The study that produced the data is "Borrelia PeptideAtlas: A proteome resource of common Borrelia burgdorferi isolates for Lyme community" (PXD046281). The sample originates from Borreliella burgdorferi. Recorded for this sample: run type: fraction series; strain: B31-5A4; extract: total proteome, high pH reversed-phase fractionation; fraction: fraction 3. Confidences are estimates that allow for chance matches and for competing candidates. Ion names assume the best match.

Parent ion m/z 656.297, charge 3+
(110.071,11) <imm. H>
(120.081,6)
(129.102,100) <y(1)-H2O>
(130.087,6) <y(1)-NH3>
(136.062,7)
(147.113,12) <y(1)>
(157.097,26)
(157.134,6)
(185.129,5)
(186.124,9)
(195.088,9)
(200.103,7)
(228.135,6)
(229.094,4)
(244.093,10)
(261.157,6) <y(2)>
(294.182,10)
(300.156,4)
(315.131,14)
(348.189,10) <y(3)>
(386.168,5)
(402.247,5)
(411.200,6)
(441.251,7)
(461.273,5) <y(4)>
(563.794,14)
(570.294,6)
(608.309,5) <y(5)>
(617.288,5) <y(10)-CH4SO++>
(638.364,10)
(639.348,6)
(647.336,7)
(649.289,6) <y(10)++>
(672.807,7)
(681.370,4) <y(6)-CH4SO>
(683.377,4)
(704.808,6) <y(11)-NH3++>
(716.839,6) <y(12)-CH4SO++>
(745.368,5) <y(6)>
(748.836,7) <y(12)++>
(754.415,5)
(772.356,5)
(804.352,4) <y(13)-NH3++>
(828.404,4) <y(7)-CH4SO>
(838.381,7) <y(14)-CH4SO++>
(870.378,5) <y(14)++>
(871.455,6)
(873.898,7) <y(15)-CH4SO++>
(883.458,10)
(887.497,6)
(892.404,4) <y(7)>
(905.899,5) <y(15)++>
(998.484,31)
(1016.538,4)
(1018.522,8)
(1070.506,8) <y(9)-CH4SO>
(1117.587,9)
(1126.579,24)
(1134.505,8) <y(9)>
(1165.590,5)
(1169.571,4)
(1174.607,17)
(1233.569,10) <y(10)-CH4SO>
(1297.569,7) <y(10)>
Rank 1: (ac)-IADQAQYNQM(ox)HM(ox)LSNK via the M+1 peak
Reliability: 98%
Calculated mass: 1964.8720 Da
Bond coverage: 12 of 15